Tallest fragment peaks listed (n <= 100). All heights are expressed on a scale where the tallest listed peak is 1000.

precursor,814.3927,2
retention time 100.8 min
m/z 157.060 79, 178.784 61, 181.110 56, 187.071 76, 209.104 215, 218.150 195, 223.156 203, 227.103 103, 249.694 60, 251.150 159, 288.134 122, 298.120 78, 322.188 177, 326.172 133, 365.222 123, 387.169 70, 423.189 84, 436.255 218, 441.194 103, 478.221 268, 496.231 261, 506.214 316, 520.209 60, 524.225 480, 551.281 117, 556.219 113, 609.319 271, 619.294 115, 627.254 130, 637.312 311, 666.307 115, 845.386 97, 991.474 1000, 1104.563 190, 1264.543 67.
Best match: EWAHLPEVDDAFAK
Confidence in the match: high, 99%
Elemental formula: C75H106N18O23; Bond coverage: 8 of 13; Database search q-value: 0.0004; Organism: Cupriavidus metallidurans; Observed mass: 1626.771 Da; Peptide ends: one end was not made by the enzyme
Interpreted peaks: y9+ = 991.47, b4+ = 524.23, b4-H2O+ = 506.21, b5+ = 637.31, y9++ = 496.23, y4+ = 436.26, internal-AH = 209.10, internal-HL-CO = 223.16, y2+ = 218.15, y10+ = 1104.56, internal-AHL = 322.19, internal-HL = 251.15, internal-PEV = 326.17, y3+ = 365.22, a2+ = 288.13, y5+ = 551.28, b5-H2O+ = 619.29, y6+ = 666.31, internal-PE = 227.10, b7-H2O+ = 845.39, b2-H2O+ = 298.12, internal-DA = 187.07, b3+ = 387.17, internal-AH-CO = 181.11

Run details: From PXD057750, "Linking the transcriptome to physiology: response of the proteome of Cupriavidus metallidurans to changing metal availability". The biological source of the sample is Cupriavidus metallidurans CH34. Conditions of this sample: medium: Tris-buffered mineral salt medium with sodium gluconate. The digesting enzyme was trypsin. Setup: Orbitrap Exploris 480, HCD.